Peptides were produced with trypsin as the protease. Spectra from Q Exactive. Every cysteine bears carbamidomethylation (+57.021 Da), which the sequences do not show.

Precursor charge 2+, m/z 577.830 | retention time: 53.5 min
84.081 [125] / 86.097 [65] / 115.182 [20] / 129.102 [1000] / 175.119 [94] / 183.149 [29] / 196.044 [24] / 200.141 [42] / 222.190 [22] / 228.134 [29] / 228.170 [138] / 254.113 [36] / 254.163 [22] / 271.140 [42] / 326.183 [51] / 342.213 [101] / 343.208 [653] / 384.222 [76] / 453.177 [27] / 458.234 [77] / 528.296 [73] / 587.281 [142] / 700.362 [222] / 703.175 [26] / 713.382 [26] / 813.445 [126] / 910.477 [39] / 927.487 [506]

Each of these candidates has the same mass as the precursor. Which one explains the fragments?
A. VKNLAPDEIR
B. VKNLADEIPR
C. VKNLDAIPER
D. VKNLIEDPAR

Best fit: D

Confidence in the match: 99%
Annotation: K-17 immonium 84.081; L/I immonium 86.097; y1 175.119; internal NL-28 200.141; internal NL 228.134; b2 228.170; y3-17 326.183; b3 342.213; y3 343.208; y4 458.234; y9(2+) 528.296; y5 587.281; y6 700.362; y7 813.445; y8 927.487